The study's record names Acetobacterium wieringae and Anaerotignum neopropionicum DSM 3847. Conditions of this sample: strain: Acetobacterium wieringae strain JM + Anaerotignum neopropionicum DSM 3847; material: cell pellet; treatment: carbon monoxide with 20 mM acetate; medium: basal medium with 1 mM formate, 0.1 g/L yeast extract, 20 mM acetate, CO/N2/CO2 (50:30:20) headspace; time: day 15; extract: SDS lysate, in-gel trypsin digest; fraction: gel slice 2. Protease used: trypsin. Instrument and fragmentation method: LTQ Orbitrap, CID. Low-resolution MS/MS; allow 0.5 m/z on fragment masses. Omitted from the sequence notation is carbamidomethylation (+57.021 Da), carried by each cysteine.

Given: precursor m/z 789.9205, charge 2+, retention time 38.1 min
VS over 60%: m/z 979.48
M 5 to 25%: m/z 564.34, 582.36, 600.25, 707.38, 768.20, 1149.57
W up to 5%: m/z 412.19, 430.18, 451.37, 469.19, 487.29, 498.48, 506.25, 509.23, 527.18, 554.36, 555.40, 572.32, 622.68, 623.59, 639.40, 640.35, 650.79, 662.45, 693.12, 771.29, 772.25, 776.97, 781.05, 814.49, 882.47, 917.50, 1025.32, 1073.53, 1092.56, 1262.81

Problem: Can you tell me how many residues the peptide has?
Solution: 16 amino acid residues.

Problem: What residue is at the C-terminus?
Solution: F, that is, phenylalanine.

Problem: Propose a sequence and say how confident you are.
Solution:
* TSGAIGIPGYRPSGVF (very high)

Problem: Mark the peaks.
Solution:
ion	m/z
y5	506.25
y6	662.45
y9	979.48
y10	1092.56
y11	1149.57
y12	1262.81
b5	430.18
b6	487.29
b7	600.25
b10	917.50
b11	1073.53
b15++	707.38
b5-H2O	412.19
b6-H2O	469.19
b7-H2O	582.36
a7	572.32

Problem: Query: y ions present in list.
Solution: y5, y6, y9, y10, y11 and y12.

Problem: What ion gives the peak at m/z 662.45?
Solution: For m/z 662.45, the assignment is y6: the last 6 residues (RPSGVF), charge 1+.